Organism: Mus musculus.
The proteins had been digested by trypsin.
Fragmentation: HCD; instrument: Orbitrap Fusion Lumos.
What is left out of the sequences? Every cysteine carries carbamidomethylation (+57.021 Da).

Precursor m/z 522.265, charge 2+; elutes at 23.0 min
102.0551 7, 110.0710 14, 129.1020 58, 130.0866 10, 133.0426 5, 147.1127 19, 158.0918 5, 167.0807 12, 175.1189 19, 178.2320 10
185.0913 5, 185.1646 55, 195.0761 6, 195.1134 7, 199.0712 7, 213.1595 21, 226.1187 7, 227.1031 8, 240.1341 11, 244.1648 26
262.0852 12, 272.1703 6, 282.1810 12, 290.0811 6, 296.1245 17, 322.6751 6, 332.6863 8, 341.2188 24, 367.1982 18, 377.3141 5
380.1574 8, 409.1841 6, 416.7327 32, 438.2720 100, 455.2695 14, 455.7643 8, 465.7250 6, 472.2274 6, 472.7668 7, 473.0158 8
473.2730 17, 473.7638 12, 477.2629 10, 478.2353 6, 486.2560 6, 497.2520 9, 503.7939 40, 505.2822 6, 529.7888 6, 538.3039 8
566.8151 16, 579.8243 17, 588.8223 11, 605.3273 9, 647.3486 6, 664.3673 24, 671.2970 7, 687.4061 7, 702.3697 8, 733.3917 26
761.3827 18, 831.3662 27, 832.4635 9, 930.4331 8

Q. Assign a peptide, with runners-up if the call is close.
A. LVS[+79.9663]PEPPPK
P(correct): 0.99
Runners-up: -

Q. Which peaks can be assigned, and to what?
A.
y1: 147.1127
y2: 244.1648
y3: 341.2188
y4: 438.2720
y6: 664.3673
y6(2+): 332.6863
y7: 831.3662
y8: 930.4331
y8(2+): 465.7250
b2: 213.1595
b3: 380.1574
y1-H2O: 129.1020
y1-NH3: 130.0866
y7-H3PO4: 733.3917
y7-H3PO4(2+): 367.1982
y8-H3PO4: 832.4635
y8-H3PO4(2+): 416.7327
b3-H3PO4: 282.1810
b6-H3PO4: 605.3273
a2: 185.1646
p-H3PO4(2+): 473.2730
int(PP): 195.1134
int(PE): 227.1031
imm. E: 102.0551

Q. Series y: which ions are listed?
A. y1, y2, y3, y4, y6, y7 and y8.

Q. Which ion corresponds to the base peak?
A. The m/z 438.2720 peak is y4, meaning the last 4 residues (PPPK), charge 1+.